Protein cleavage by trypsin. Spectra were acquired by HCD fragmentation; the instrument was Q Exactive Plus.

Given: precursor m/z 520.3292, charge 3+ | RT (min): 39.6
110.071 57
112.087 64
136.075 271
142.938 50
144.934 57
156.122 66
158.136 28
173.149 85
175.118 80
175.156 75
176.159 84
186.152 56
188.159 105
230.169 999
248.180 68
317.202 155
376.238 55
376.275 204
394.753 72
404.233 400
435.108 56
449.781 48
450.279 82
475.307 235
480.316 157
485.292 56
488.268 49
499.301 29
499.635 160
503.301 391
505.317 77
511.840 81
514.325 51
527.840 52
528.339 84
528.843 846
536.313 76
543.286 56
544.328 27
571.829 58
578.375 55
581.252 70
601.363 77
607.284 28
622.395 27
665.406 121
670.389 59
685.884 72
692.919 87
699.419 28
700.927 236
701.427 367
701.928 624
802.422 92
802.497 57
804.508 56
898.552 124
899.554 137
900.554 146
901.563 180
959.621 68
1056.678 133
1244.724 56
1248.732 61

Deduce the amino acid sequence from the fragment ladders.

Precursor neutral mass is 1557.966 Da (m/z 520.3292, charge state 3+).

y series, C-terminal residue first, counted from water plus a proton (19.018):
y1 376.275: +357.257 = K(+229.16)
y2 505.317: +129.042 = E
y4 959.621: +454.304 = possibly K(+229.16) + P (order not shown)
y5 1056.678: +97.057 = P
Remaining mass between the last y ion and MH+: 502.30 = possibly C(+57.02) + L/I, after taking off the terminal +229.16 (order not shown)

b series | from N-terminus | start H+ (1.007):
b1 317.202: +316.195 = S with the terminal +229.16
b2 404.233: +87.031 = S
b3 503.301: +99.068 = V

These singly charged ions give only part of the sequence: [TMT6plex]-SSVP[454.304 Da]EK[TMT6plex].

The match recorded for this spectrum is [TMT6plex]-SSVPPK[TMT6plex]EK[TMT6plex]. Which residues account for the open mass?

454.304: PK[TMT6plex], 454.311 by calculation
The peptide's calculated mass is 1557.970 Da.

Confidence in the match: firm
Marked peaks: 230.169 [tag ion], 317.202 [b1], 376.238 [a2], 376.275 [y1], 404.233 [b2], 475.307 [a3], 480.316 [y4 2+], 485.292 [b3-H2O], 503.301 [b3], 505.317 [y2], 514.325 [parent-H2O 3+], 527.840 [b6 2+], 528.843 [y5 2+], 578.375 [y6 2+], 959.621 [y4], 1056.678 [y5]